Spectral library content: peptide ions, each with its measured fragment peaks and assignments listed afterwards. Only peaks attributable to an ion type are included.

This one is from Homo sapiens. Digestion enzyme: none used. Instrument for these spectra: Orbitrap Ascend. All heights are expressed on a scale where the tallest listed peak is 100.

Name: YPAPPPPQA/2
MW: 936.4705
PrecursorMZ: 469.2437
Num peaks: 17
136.076 11 imm(Y)
200.103 6 y_2-H2O
233.128 8 a_2
261.124 7 b_2
298.140 17 y_3-NH3
315.168 9 y_3
323.172 7 PPQ internal
332.161 7 b_3
412.219 9 y_4
429.214 47 b_4
498.269 8 a_5
509.272 5 y_5
526.266 100 b_5
595.323 17 a_6
606.327 4 y_6
623.319 67 b_6
848.427 4 b_8
Estimated probability: 95%

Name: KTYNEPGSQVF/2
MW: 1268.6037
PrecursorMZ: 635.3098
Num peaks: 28
120.081 14 imm(F)
136.076 2 imm(Y)
166.086 14 y_1
198.088 2 SQ-H2O internal
216.098 3 SQ internal
265.155 12 y_2
370.172 10 PGSQ internal
375.203 2 b_3-H2O
393.214 2 b_3
439.208 2 b_8²⁺
469.241 7 PGSQV internal
490.230 4 b_4-NH3
507.258 3 b_4
508.205 2 TYNE internal
618.289 4 b_5-H2O
619.273 9 b_5-NH3
773.351 3 b_7-NH3
790.373 17 b_7
859.395 20 b_8-H2O
877.407 13 b_8
977.470 2 a_9
987.454 23 b_9-H2O
988.443 13 b_9-NH3
1005.465 100 b_9
1076.541 5 a_10
1086.521 5 b_10-H2O
1087.510 5 b_10-NH3
1104.533 31 b_10
Estimated probability: 99%